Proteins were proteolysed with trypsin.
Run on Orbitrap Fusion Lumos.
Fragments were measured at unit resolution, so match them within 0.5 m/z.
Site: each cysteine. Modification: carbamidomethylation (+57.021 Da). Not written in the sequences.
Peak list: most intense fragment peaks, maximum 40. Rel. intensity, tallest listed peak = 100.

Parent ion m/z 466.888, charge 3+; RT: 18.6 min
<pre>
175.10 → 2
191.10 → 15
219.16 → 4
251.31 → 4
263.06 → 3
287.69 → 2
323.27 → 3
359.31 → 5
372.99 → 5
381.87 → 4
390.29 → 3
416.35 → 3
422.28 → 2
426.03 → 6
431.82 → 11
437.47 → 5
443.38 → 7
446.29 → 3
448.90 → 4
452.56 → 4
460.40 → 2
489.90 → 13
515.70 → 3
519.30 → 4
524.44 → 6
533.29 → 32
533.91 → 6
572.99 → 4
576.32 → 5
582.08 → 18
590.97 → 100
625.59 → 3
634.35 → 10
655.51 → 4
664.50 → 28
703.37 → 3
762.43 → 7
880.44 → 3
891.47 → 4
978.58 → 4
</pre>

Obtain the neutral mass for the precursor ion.
The m/z less the proton mass (1.00728), all multiplied by 3, is 1397.642 Da.

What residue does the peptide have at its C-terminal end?
Arginine, i.e. R.

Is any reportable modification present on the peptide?
No, none.

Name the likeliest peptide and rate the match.
AFDSSEKDEKSR (0.99)

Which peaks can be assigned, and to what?
m/z 590.97: y(10)^2
m/z 533.29: y(9)^2
m/z 664.50: y(11)^2
m/z 582.08: y(10)-18^2
m/z 191.10: a(2)
m/z 489.90: y(8)^2
m/z 431.82: b(8)-18^2
m/z 634.35: y(5)
m/z 762.43: y(6)
m/z 519.30: y(4)
m/z 891.47: y(7)
m/z 381.87: y(6)^2
m/z 219.16: b(2)
m/z 978.58: y(8)
m/z 390.29: y(3)
m/z 446.29: y(7)^2
m/z 880.44: b(8)
m/z 175.10: y(1)

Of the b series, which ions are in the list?
b2 and b8.